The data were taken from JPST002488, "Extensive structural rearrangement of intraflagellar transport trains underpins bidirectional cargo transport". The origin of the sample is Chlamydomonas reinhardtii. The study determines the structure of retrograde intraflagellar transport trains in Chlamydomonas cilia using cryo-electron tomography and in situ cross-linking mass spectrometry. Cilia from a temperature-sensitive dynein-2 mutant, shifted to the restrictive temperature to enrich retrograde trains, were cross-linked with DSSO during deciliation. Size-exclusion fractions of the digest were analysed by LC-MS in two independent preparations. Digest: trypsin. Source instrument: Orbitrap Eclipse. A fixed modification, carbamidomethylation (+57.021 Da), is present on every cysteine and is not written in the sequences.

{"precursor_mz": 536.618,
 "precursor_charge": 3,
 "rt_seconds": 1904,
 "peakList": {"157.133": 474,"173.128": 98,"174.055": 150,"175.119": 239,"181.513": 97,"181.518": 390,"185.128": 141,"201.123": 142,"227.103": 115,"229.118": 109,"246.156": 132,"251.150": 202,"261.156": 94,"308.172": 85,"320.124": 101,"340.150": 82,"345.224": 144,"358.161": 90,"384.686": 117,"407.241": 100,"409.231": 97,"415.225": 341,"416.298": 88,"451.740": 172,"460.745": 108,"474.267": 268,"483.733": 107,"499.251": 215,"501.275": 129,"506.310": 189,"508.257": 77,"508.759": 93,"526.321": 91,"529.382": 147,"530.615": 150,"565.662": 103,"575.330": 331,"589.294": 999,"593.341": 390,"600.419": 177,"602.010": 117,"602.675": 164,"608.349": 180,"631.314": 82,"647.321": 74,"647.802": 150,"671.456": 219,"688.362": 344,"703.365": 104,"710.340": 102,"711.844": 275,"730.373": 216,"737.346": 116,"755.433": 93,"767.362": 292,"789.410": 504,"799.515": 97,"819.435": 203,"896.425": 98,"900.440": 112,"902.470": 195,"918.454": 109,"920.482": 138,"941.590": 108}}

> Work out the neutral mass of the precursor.
The m/z less the proton mass (1.00728), all multiplied by 3, is 1606.832 Da.

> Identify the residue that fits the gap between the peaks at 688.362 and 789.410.
That is a gap of 101.048, so it matches threonine (T) (residue mass 101.048).

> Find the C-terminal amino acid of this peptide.
Arginine, R.

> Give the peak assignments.
175.12 y(1), 246.16 y(2), 345.22 y(3), 474.27 y(4), 589.29 y(5), 688.36 y(6), 789.41 y(7), 918.45 y(8), 508.26 y(9)^2+, 251.15 b(2), 308.17 b(3), 407.24 b(4), 506.31 b(5), 593.34 b(6), 819.44 b(8), 920.48 b(9), 460.75 b(9)^2+, 900.44 y(8)-18, 499.25 y(9)-18^2+, 575.33 b(6)-18, 902.47 b(9)-18, 451.74 b(9)-18^2+, 501.28 b(10)-18^2+, 530.62 p-18^3+, 173.13 internal-TV-28, 201.12 internal-TV, 227.10 internal-PE, 229.12 internal-EV, 508.76 y(9)^2+ 13C

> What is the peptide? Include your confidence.
LHGVVSPETVDEVAR
Confidence in the match: 99%